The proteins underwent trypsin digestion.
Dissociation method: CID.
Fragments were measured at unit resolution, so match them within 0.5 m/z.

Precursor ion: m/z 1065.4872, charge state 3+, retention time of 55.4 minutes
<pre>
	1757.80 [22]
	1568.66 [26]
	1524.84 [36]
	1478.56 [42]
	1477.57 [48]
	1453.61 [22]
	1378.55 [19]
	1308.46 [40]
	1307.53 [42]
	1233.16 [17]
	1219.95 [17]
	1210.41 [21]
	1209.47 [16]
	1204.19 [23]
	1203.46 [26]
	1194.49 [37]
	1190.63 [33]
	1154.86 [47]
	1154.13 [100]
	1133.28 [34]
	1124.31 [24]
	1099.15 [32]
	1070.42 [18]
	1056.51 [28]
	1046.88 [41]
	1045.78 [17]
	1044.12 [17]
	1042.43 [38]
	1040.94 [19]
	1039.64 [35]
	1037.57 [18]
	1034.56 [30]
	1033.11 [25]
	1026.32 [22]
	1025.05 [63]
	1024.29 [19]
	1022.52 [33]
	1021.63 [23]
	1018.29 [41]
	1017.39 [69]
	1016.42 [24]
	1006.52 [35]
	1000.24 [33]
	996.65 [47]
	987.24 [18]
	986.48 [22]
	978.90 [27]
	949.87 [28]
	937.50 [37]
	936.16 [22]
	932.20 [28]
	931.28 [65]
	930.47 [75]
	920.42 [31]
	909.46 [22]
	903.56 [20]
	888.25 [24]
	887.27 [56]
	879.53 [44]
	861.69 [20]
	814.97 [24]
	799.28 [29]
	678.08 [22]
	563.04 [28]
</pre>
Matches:
1. KEENEVSAPAPPPEEWSLGESPAGGEEQDK with an M+1 precursor [uncertain]
2. KEEN(deam)EVSAPAPPPEEWSLGESPAGGEEQDK [outside chance]
The 1 Da shift has two readings: isotope or deamidation.
Measured neutral mass: 3193.440 Da (M+1 peak)
Assigned peaks, assuming the first:
<pre>
	1757.80 [22] [unknown]
	1568.66 [26] [unknown]
	1524.84 [36] [unknown]
	1478.56 [42] [unknown]
	1477.57 [48] [unknown]
	1453.61 [22] [unknown]
	1378.55 [19] [unknown]
	1308.46 [40] [unknown]
	1307.53 [42] [unknown]
	1233.16 [17] [y24^2]
	1219.95 [17] [unknown]
	1210.41 [21] [unknown]
	1209.47 [16] [unknown]
	1204.19 [23] [unknown]
	1203.46 [26] [y12]
	1194.49 [37] [unknown]
	1190.63 [33] [unknown]
	1154.86 [47] [unknown]
	1154.13 [100] [y22^2]
	1133.28 [34] [unknown]
	1124.31 [24] [unknown]
	1099.15 [32] [unknown]
	1070.42 [18] [y20^2]
	1056.51 [28] [unknown]
	1046.88 [41] [unknown]
	1045.78 [17] [unknown]
	1044.12 [17] [unknown]
	1042.43 [38] [unknown]
	1040.94 [19] [unknown]
	1039.64 [35] [unknown]
	1037.57 [18] [b10-H2O]
	1034.56 [30] [unknown]
	1033.11 [25] [unknown]
	1026.32 [22] [unknown]
	1025.05 [63] [unknown]
	1024.29 [19] [b19^2]
	1022.52 [33] [unknown]
	1021.63 [23] [y19^2]
	1018.29 [41] [y10 M+1]
	1017.39 [69] [y10]
	1016.42 [24] [unknown]
	1006.52 [35] [unknown]
	1000.24 [33] [unknown]
	996.65 [47] [unknown]
	987.24 [18] [unknown]
	986.48 [22] [unknown]
	978.90 [27] [unknown]
	949.87 [28] [unknown]
	937.50 [37] [unknown]
	936.16 [22] [unknown]
	932.20 [28] [unknown]
	931.28 [65] [unknown]
	930.47 [75] [y9]
	920.42 [31] [unknown]
	909.46 [22] [unknown]
	903.56 [20] [unknown]
	888.25 [24] [b8 M+1]
	887.27 [56] [b8]
	879.53 [44] [unknown]
	861.69 [20] [unknown]
	814.97 [24] [unknown]
	799.28 [29] [b7-NH3]
	678.08 [22] [unknown]
	563.04 [28] [unknown]
</pre>